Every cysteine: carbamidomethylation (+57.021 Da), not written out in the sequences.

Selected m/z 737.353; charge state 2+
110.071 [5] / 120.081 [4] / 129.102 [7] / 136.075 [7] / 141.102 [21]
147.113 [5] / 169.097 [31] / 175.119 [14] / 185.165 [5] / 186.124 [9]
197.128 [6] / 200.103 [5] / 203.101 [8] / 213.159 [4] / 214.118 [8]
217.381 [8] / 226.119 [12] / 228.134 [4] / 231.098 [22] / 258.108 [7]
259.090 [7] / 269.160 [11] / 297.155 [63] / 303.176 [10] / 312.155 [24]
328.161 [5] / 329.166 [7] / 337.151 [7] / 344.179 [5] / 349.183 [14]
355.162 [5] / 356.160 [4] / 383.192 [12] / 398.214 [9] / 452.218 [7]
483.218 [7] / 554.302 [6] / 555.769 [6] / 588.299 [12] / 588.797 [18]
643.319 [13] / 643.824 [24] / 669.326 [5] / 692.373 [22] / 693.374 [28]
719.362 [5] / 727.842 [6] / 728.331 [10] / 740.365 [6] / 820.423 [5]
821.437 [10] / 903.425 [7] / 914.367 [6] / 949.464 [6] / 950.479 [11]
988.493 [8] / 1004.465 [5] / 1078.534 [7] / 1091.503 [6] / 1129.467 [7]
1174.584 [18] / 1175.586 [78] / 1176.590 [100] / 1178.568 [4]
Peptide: (+26)-LGDASTYADGVHNK
Est. probability: 35%
Labelled peaks:
  110.071 immonium H
  129.102 y1-H2O
  136.075 immonium Y
  147.113 y1
  197.128 b2
  312.155 b3
  383.192 b4
  398.214 y3
  452.218 y8++
  554.302 y5
  669.326 y6
  740.365 y7
  903.425 y8
  1004.465 y9
  1091.503 y10

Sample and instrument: The sample was prepared from Mus musculus. Recorded for this sample: strain: C57BL/6; material: jejunum enterocytes. The peptides result from digestion with trypsin. MS/MS fragmentation: HCD.